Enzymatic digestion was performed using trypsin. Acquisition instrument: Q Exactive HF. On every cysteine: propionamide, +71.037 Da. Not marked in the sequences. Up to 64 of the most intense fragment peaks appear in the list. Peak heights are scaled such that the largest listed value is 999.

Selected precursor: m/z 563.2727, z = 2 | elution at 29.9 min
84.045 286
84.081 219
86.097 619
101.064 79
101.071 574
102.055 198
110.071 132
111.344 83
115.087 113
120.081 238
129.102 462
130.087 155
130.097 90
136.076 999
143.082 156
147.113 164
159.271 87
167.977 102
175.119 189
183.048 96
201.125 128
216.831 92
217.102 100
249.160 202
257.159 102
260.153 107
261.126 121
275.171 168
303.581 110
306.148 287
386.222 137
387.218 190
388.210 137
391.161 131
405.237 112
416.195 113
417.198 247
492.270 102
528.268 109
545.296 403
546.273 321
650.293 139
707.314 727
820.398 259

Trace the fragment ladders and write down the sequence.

The precursor, m/z 563.2727 with charge state 2+, has neutral mass 1124.531 Da.

For the y series, read from the C-terminus and start from water plus a proton (19.018):
y1 175.119: +156.101 = R
y 650.293: +475.174 = an unresolved gap
y 707.314: +57.021 = G
The last y ion falls 418.22 short of MH+, which corresponds to an unresolved gap

The b series goes from the N-terminus, and its starting value is a proton (1.007):
b2 143.082: +142.075 = a gap consistent with A + A
b3 306.148: +163.066 = Y

The complement of y 707.314 lies 113.08 from b 306.148: L/I

Putting the steps together: (142.075 Da)YLG(475.174 Da)R. This is not a full sequence. Any L could be I.

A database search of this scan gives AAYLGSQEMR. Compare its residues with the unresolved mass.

AA weighs 142.074, for the gap of 142.075.
SQEM weighs 475.174, for the gap of 475.174.
Total: 1124.528 Da calculated, 1124.531 Da from the precursor.

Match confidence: almost certain, 99%
Assignments:
84.045: immonium E-H2O
86.097: immonium L/I
101.071: immonium Q
102.055: immonium E
115.087: a2
136.076: immonium Y
143.082: b2
175.119: y1
306.148: b3
417.198: y3-H2O
650.293: y5
707.314: y6